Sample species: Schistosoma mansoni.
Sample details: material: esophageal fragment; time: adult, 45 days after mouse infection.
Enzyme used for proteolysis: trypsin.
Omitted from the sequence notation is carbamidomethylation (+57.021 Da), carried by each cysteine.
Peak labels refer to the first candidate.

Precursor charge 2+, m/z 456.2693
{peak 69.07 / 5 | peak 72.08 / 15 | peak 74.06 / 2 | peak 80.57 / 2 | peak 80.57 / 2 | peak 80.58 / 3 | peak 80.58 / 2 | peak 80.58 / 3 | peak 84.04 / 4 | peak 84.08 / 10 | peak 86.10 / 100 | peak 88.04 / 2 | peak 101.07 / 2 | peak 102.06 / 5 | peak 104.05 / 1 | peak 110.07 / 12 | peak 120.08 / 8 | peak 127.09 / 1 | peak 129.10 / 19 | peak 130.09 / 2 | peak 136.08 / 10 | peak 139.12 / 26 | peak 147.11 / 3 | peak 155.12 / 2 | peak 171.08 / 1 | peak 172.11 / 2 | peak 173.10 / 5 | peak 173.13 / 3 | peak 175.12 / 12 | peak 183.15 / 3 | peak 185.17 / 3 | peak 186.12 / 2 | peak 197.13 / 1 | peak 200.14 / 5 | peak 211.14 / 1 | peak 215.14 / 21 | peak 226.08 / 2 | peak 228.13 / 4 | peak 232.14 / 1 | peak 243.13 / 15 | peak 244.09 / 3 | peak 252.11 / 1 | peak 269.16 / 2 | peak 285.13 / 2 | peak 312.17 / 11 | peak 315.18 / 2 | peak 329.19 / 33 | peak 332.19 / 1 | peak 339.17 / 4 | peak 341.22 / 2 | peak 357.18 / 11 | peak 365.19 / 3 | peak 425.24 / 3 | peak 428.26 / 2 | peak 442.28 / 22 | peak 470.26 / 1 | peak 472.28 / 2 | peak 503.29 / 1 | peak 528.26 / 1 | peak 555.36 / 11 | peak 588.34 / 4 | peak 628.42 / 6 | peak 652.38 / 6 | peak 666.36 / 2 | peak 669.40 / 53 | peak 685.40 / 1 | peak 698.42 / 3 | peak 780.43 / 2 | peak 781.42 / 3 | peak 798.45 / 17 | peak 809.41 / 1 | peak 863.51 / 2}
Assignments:
  175.12 y1 +R
  232.14 y2 +G
  329.19 y3 +P
  442.28 y4 +L
  555.36 y5 +L
  669.40 y6 +N
  798.45 y7 +E
  243.13 b2 +IE
  357.18 b3 +N
  470.26 b4 +L
  312.17 y3-NH3
  652.38 y6-NH3
  780.43 y7-H2O
  781.42 y7-NH3
  339.17 b3-H2O
  215.14 a2
  183.15 internal-LP-CO
  200.14 internal-NL-CO
  211.14 internal-LP
  226.08 internal-EN-H2O
  228.13 internal-NL
  244.09 internal-EN
  341.22 internal-NLL
  84.04 E-H2O immonium
  86.10 L/I immonium
  102.06 E immonium
Best candidate: IENLLPGR (0.99)
Mods: none
Chemical formula: C40H70N12O12
Explained intensity: 65%
Cleavages seen: 7 of 7
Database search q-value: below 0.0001